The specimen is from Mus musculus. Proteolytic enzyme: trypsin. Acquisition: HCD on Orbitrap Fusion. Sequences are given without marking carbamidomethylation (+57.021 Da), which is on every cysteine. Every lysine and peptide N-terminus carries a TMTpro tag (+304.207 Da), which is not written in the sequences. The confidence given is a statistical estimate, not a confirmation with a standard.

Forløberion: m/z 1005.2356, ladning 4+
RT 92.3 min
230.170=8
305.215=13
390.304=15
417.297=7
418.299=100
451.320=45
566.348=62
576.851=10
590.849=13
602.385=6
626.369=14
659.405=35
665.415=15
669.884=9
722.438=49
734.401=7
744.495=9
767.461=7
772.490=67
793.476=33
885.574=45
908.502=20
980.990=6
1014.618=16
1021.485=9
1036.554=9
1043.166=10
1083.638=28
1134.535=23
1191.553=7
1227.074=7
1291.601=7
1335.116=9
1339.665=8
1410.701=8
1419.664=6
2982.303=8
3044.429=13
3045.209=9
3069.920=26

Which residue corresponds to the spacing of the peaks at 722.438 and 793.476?
gap=71.038; residue=alanine (A); residue mass=71.037

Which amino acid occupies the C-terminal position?
K = lysine.

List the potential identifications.
IPSGILES[+79.9663]PASEANPEGHNHWASSEQDAGVDK (almost certain)

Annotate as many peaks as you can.
418.30 b1; 772.49 b5; 566.35 y2; 722.44 y4; 451.32 y1; 885.57 b6; 659.41 b4; 793.48 y5; 1083.64 b8-H3PO4; 1134.54 y18++; 908.50 y6; 1014.62 b7; 390.30 a1; 665.42 y3; 305.22 cleaved tag; 1036.55 y7; 1021.49 y16++; 1335.12 y22++; 744.50 a5; 1410.70 y11; 1339.67 y10; 1191.55 y19++; 1291.60 y21++; 1227.07 y20++; 602.39 b3